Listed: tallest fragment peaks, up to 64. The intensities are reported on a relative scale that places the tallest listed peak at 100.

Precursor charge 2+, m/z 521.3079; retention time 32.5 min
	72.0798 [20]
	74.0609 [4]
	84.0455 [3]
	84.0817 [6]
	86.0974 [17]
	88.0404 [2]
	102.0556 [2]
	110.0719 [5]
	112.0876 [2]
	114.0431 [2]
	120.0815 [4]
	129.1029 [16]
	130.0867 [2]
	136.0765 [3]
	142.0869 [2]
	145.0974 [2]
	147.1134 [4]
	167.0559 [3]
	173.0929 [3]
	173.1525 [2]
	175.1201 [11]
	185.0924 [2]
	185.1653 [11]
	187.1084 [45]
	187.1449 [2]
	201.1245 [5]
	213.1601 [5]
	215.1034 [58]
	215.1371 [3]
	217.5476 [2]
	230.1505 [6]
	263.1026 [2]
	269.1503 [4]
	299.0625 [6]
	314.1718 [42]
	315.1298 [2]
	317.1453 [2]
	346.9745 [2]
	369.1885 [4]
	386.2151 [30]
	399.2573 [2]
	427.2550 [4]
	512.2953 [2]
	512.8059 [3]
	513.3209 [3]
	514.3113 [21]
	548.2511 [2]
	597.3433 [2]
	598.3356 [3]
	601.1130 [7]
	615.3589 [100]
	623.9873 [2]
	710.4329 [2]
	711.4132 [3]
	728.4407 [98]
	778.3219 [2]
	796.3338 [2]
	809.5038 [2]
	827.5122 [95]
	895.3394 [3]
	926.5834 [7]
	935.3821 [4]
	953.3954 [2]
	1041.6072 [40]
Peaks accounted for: [(175.1201, "y1 +R"), (386.2151, "y3 +PN"), (514.3113, "y4 +K"), (615.3589, "y5 +T"), (728.4407, "y6 +I"), (827.5122, "y7 +V"), (926.5834, "y8 +V"), (215.1034, "b2 +DV"), (314.1718, "b3 +V"), (427.2550, "b4 +I"), (369.1885, "y3-NH3"), (597.3433, "y5-H2O"), (598.3356, "y5-NH3"), (710.4329, "y6-H2O"), (711.4132, "y6-NH3"), (809.5038, "y7-H2O"), (88.0404, "a1"), (187.1084, "a2"), (1041.6072, "parent"), (185.1653, "VI-CO internal"), (213.1601, "VI internal"), (230.1505, "TK internal"), (72.0798, "Imm-V"), (74.0609, "Imm-T"), (84.0817, "Imm-K-NH3"), (86.0974, "Imm-L/I"), (112.0876, "Imm-R-NH3")]
Likeliest peptide: DVVITKPNR
Est. probability: 99%
Other possibilities: none found
Modified residues: none
Chemical formula: C45H80N14O14
Theoretical neutral mass: 1040.5978 Da
Error: +3.3 ppm
Matched intensity: 85%
Backbone bonds with an ion: 7 of 8
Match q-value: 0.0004
Protein: Inositol 1,4,5-trisphosphate-gated calcium channel ITPR2 (ITPR2, Q14571)
Protein positions: 495-503
Order taken from the database: P7-N8

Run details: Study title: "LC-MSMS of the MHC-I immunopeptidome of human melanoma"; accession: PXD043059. The sample under study is from Homo sapiens. Sample details: extract: MHC class I immunoprecipitated peptides. Measurement was carried out with no protease digestion. The mass spectrometer used for acquisition was orbitrap.